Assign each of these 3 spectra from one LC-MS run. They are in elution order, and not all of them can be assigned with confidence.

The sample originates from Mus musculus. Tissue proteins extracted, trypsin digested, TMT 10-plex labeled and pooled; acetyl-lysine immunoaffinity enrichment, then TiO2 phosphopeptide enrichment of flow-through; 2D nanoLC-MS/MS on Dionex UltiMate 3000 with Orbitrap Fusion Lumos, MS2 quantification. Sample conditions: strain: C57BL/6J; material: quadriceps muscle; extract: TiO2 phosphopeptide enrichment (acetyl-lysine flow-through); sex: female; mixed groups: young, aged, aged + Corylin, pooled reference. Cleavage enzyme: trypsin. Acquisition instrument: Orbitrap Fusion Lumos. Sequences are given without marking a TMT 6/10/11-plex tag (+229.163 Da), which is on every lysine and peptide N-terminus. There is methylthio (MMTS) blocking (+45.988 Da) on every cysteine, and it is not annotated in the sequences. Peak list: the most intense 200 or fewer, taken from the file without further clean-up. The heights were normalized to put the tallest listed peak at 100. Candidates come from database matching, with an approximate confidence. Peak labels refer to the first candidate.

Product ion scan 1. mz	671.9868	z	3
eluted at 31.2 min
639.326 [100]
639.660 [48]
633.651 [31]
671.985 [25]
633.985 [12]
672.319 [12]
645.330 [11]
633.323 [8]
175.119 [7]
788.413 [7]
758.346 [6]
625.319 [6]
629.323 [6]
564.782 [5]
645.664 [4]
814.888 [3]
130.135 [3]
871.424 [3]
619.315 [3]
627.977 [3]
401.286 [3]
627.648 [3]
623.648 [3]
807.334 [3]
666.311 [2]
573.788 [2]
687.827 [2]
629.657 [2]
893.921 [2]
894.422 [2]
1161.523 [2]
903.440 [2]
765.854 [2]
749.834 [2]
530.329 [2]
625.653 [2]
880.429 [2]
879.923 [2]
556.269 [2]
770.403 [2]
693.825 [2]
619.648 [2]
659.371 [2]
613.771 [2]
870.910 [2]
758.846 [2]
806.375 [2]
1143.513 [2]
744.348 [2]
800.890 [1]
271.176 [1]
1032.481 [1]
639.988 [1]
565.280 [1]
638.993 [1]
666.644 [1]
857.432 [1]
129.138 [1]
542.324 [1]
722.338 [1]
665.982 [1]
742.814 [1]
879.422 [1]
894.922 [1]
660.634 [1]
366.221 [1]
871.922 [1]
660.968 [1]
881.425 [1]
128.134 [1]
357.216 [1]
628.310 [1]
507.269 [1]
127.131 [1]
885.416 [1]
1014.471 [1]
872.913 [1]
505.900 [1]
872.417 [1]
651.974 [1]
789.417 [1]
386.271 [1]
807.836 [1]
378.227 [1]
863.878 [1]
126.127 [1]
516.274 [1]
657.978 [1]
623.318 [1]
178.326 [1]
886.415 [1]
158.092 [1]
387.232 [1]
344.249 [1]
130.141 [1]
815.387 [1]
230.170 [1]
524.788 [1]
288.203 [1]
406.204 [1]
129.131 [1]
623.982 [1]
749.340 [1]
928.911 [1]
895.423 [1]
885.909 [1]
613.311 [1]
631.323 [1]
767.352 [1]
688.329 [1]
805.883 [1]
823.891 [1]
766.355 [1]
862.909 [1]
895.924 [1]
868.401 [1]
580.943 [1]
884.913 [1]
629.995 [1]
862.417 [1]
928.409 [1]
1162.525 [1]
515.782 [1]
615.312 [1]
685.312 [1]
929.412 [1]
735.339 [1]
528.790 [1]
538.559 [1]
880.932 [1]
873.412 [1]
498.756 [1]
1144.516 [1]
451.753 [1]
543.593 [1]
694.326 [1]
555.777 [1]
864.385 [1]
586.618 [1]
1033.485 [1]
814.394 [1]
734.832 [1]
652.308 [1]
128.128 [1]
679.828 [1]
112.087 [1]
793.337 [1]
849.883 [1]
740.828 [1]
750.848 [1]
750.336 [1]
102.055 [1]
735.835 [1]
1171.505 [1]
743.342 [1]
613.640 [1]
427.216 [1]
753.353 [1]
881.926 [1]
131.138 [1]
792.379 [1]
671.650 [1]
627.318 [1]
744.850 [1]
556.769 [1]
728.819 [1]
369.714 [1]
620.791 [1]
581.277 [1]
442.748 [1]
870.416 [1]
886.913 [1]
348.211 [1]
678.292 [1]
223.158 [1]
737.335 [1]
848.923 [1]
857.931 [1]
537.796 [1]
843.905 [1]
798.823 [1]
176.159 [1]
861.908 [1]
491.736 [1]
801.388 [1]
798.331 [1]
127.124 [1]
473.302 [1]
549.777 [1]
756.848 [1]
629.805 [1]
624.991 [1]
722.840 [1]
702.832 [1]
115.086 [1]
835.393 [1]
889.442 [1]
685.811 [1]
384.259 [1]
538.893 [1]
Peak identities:
* 175.119 = y1 +R
* 288.203 = y2 +L
* 401.286 = y3 +L
* 530.329 = y4 +E
* 659.371 = y5 +E
* 788.413 = y6 +E
* 903.440 = y7 +D
* 1032.481 = y8 +E
* 1161.523 = y9 +E
* 687.827 = y11 2+ +GR
* 386.271 = b1 +R
* 473.302 = b2 +S
* 427.216 = b5 2+ +S[Phospho]GR
* 491.736 = b6 2+ +E
* 613.771 = b8 2+ +ED
* 678.292 = b9 2+ +E
* 742.814 = b10 2+ +E
* 807.334 = b11 2+ +E
* 863.878 = b12 2+ +L
* 158.092 = y1-NH3
* 271.176 = y2-NH3
* 384.259 = y3-NH3
* 770.403 = y6-H2O
* 1014.471 = y8-H2O
* 1143.513 = y9-H2O
* 722.338 = y12-H3PO4 2+
* 765.854 = y13-H3PO4 2+
* 542.324 = b3-H3PO4
* 378.227 = b5-H3PO4 2+
* 442.748 = b6-H3PO4 2+
* 507.269 = b7-H3PO4 2+
* 564.782 = b8-H3PO4 2+
* 693.825 = b10-H3PO4 2+
* 758.346 = b11-H3PO4 2+
* 798.331 = b11-H2O 2+
* 814.888 = b12-H3PO4 2+
* 871.424 = b13-H3PO4 2+
* 639.326 = prec-H3PO4 3+
* 665.982 = prec-H2O 3+
* 666.311 = prec-NH3 3+
* 671.985 = prec 3+
* 102.055 = imm E
* 112.087 = imm R-NH3
* 230.170 = whole tag
* 126.127 = reporter
* 127.124 = reporter
* 127.131 = reporter
* 128.128 = reporter
* 128.134 = reporter
* 129.131 = reporter
* 129.138 = reporter
* 130.135 = reporter
* 130.141 = reporter
* 131.138 = reporter
* 565.280 = b8-H3PO4 2+ isotope
* 639.660 = prec-H3PO4 3+ isotope
* 639.988 = prec-H3PO4 3+ 2nd isotope
* 666.644 = prec-NH3 3+ isotope
* 672.319 = prec 3+ isotope
* 688.329 = y11 2+ isotope
* 694.326 = b10-H3PO4 2+ isotope
* 722.840 = y12-H3PO4 2+ isotope
* 758.846 = b11-H3PO4 2+ isotope
* 766.355 = y13-H3PO4 2+ isotope
* 789.417 = y6 isotope
* 807.836 = b11 2+ isotope
* 815.387 = b12-H3PO4 2+ isotope
* 864.385 = b12 2+ isotope
* 871.922 = b13-H3PO4 2+ isotope
* 872.417 = b13-H3PO4 2+ 2nd isotope
* 872.913 = b13-H3PO4 2+ 3rd isotope
* 1033.485 = y8 isotope
* 1144.516 = y9-H2O isotope
* 1162.525 = y9 isotope
Call: RSS[Phospho]GREEDEEELLR (0.80) or RS[Phospho]SGREEDEEELLR (0.15)
The fragments leave the site open.
Neutral mass: 2012.939 Da

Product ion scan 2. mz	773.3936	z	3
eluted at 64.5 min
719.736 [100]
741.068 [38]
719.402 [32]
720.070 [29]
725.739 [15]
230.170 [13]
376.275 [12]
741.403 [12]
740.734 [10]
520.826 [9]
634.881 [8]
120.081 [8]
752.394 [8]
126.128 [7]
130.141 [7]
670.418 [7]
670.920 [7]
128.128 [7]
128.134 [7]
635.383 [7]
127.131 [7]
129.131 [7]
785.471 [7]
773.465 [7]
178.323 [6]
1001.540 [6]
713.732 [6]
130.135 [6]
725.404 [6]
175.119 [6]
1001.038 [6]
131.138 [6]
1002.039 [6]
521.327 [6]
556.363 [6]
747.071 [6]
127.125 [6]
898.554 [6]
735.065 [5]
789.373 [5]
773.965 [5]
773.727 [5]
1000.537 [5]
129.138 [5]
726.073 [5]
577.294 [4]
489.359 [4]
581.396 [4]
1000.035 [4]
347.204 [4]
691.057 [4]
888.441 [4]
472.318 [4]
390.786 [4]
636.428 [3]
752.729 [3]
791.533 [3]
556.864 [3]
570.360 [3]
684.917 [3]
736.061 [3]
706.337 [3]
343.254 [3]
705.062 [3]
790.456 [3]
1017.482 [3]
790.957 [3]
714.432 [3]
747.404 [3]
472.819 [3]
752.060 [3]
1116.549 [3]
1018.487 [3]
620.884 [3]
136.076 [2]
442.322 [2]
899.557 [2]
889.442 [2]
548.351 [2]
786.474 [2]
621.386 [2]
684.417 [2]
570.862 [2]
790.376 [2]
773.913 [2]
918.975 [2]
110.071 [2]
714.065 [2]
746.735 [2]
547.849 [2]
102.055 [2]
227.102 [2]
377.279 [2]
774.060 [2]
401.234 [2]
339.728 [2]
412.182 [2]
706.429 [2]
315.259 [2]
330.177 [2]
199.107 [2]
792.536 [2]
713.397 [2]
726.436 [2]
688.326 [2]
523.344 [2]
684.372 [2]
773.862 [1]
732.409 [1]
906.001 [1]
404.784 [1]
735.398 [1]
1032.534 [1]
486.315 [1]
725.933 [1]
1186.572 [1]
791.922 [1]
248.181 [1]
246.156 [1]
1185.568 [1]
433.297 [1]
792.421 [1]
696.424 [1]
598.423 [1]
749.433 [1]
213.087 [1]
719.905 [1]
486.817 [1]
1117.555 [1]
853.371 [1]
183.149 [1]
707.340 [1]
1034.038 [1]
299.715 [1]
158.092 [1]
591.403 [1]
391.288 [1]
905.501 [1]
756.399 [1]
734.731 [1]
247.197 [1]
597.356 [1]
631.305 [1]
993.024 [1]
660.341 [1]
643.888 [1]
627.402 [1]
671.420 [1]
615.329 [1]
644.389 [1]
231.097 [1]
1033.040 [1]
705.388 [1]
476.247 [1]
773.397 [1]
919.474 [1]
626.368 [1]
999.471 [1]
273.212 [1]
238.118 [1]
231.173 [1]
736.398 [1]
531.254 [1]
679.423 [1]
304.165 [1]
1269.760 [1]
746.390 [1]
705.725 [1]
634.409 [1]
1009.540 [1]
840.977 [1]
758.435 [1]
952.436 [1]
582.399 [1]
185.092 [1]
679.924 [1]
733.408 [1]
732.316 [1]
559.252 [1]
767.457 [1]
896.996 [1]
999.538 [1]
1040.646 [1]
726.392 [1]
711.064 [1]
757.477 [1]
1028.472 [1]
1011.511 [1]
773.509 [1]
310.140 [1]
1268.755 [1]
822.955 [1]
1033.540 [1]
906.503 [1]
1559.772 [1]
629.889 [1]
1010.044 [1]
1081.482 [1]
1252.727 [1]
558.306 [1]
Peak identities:
* 175.119 = y1 +R
* 246.156 = y2 +A
* 347.204 = y3 +T
* 476.247 = y4 +E
* 577.294 = y5 +T
* 706.337 = y6 +E
* 853.371 = y7 +M[Oxidation]
* 952.436 = y8 +V
* 1081.482 = y9 +E
* 343.254 = b1 +L
* 442.322 = b2 +V
* 598.423 = b3 +R
* 299.715 = b3 2+
* 404.784 = b5 2+ +PL
* 486.315 = b6 2+ +Y
* 158.092 = y1-NH3
* 330.177 = y3-NH3
* 688.326 = y6-H2O
* 789.373 = y7-CH4SO
* 888.441 = y8-CH4SO
* 1017.482 = y9-CH4SO
* 1116.549 = y10-CH4SO
* 581.396 = b3-NH3
* 339.728 = b4-NH3 2+
* 791.533 = b5-NH3
* 1040.646 = b7-H3PO4
* 520.826 = b7-H3PO4 2+
* 570.360 = b8-H3PO4 2+
* 1268.755 = b9-H3PO4
* 634.881 = b9-H3PO4 2+
* 684.417 = b10-H3PO4 2+
* 315.259 = a1
* 740.734 = prec-H3PO4 3+
* 752.060 = prec-CH4SO 3+
* 773.397 = prec 3+
* 102.055 = imm E
* 136.076 = imm Y
* 230.170 = whole tag
* 126.128 = reporter
* 127.125 = reporter
* 127.131 = reporter
* 128.128 = reporter
* 128.134 = reporter
* 129.131 = reporter
* 129.138 = reporter
* 130.135 = reporter
* 130.141 = reporter
* 131.138 = reporter
* 231.173 = whole tag isotope
* 486.817 = b6 2+ isotope
* 521.327 = b7-H3PO4 2+ isotope
* 570.862 = b8-H3PO4 2+ isotope
* 582.399 = b3-NH3 isotope
* 635.383 = b9-H3PO4 2+ isotope
* 684.917 = b10-H3PO4 2+ isotope
* 707.340 = y6 isotope
* 790.376 = y7-CH4SO isotope
* 792.536 = b5-NH3 isotope
* 889.442 = y8-CH4SO isotope
* 1018.487 = y9-CH4SO isotope
* 1117.555 = y10-CH4SO isotope
* 1269.760 = b9-H3PO4 isotope
Call: LVRPLYS[Phospho]VEVM[Oxidation]ETETAR (0.99)
Bond coverage: 14 of 16; Neutral mass: 2317.159 Da

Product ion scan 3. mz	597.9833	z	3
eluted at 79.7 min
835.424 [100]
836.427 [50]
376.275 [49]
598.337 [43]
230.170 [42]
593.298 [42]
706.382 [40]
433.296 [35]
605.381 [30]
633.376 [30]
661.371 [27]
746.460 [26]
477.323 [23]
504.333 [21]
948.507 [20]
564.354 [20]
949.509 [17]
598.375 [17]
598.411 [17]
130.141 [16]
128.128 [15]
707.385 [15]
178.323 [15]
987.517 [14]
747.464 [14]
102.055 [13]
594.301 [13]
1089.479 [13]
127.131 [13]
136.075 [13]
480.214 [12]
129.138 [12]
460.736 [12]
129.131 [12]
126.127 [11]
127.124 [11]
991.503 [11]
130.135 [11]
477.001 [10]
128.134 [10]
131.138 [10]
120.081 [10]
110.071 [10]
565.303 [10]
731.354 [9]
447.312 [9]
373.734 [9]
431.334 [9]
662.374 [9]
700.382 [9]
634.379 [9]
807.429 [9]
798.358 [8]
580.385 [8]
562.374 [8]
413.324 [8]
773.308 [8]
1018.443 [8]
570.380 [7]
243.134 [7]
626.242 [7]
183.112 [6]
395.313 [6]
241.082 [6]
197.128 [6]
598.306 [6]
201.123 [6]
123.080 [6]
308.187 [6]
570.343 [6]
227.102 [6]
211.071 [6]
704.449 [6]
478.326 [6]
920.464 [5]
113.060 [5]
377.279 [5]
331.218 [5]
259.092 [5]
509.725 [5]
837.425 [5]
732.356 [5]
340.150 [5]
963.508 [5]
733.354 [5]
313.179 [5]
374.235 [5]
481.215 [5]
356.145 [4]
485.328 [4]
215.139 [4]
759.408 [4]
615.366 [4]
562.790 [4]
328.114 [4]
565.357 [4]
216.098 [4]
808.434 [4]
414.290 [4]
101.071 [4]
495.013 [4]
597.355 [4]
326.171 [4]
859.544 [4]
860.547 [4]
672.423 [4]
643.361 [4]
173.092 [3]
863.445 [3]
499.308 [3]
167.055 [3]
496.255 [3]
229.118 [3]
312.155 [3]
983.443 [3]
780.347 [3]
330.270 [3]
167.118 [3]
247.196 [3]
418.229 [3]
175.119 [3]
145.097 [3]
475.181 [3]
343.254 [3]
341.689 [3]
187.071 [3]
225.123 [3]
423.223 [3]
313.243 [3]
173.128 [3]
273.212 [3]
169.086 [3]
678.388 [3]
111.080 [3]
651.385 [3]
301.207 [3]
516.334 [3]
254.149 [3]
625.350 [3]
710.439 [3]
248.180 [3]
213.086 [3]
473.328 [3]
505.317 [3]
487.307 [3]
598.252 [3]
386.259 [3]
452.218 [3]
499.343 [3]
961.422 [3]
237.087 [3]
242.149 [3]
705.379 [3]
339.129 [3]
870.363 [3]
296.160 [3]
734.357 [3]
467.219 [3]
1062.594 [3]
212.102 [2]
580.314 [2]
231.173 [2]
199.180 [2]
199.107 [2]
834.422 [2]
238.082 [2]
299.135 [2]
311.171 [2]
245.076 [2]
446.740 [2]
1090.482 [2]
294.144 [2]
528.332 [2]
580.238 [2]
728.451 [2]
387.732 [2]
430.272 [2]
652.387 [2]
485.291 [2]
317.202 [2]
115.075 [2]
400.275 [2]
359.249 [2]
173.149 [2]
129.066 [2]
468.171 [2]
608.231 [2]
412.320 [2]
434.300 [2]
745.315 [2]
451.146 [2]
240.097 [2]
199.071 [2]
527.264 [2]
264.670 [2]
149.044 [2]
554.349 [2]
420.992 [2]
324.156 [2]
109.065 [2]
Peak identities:
* 376.275 = y1 +K
* 477.323 = y2 +T
* 564.354 = y3 +S
* 731.354 = y4 +S[Phospho]
* 331.218 = b1 +T
* 480.214 = b2 +C
* 593.298 = b3 +I
* 706.382 = b4 +L
* 835.424 = b5 +E
* 948.507 = b6 +I
* 359.249 = y1-NH3
* 633.376 = y4-H3PO4
* 746.460 = y5-H3PO4
* 373.734 = y5-H3PO4 2+
* 859.544 = y6-H3PO4
* 430.272 = y6-H3PO4 2+
* 452.218 = a2
* 565.303 = a3
* 678.388 = a4
* 807.429 = a5
* 102.055 = imm E
* 230.170 = whole tag
* 126.127 = reporter
* 127.124 = reporter
* 127.131 = reporter
* 128.128 = reporter
* 128.134 = reporter
* 129.131 = reporter
* 129.138 = reporter
* 130.135 = reporter
* 130.141 = reporter
* 131.138 = reporter
* 231.173 = whole tag isotope
* 374.235 = y5-H3PO4 2+ isotope
* 377.279 = y1 isotope
* 478.326 = y2 isotope
* 481.215 = b2 isotope
* 565.357 = y3 isotope
* 594.301 = b3 isotope
* 634.379 = y4-H3PO4 isotope
* 707.385 = b4 isotope
* 732.356 = y4 isotope
* 747.464 = y5-H3PO4 isotope
* 808.434 = a5 isotope
* 836.427 = b5 isotope
* 837.425 = b5 2nd isotope
* 860.547 = y6-H3PO4 isotope
* 949.509 = b6 isotope
Call: TCILEILS[Phospho]STK (0.99)
Bond coverage: 10 of 10; Neutral mass: 1790.928 Da